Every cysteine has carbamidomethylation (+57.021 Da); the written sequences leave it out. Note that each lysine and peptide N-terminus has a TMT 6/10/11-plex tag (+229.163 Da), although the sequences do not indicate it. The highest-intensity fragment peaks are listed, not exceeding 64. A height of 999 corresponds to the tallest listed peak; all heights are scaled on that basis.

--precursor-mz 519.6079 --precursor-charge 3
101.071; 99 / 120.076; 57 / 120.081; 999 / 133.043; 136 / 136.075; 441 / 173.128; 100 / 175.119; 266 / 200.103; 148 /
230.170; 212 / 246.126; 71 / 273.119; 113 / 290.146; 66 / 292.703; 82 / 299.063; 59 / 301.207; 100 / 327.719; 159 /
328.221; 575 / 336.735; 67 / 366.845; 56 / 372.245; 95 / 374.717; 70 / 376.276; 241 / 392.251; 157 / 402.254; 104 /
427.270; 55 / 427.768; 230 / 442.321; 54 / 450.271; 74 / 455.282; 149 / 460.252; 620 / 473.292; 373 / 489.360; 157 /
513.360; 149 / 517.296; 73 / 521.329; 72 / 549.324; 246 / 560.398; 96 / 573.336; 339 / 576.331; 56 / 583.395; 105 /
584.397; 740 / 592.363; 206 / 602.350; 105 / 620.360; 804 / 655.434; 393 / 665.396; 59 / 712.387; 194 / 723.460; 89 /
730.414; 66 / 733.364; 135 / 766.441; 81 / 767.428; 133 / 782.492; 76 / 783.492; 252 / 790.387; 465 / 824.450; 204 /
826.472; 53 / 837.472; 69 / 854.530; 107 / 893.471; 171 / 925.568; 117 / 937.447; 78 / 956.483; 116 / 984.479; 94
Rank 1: AATFFGCIGIDR 0.99
Mods: only the fixed ones
Monoisotopic mass: 1555.8020 Da
Matched intensity: 48%
Bonds covered: 10 of 11
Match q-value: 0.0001
Protein: Adenosine kinase (ADK, A0ABI8A0C3)
Protein positions: 129-140
Species: Felis catus
Measured neutral mass: 1555.802 Da
Peaks accounted for: 120.08 immonium F; 133.04 immonium C(cam); 175.12 y1; 230.17 whole tag; 273.12 y2-17; 290.15 y2; 301.21 b1; 372.25 b2; 455.28 b3-18; 460.25 y4; 473.29 b3; 573.34 y5; 592.36 a4; 602.35 b4-18; 620.36 b4; 733.36 y6; 767.43 b5; 790.39 y7; 824.45 b6; 937.45 y8; 956.48 a7; 984.48 b7

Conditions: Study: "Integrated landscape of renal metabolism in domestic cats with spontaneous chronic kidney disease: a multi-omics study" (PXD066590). The analysed material came from Felis catus. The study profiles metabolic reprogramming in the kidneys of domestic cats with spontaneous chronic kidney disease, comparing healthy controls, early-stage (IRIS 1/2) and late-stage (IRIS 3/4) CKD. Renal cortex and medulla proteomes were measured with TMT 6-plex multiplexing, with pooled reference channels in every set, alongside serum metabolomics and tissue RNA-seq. Conditions of this sample: material: kidney medulla. The proteins were cleaved with trypsin. The spectra were recorded on Orbitrap Fusion Lumos.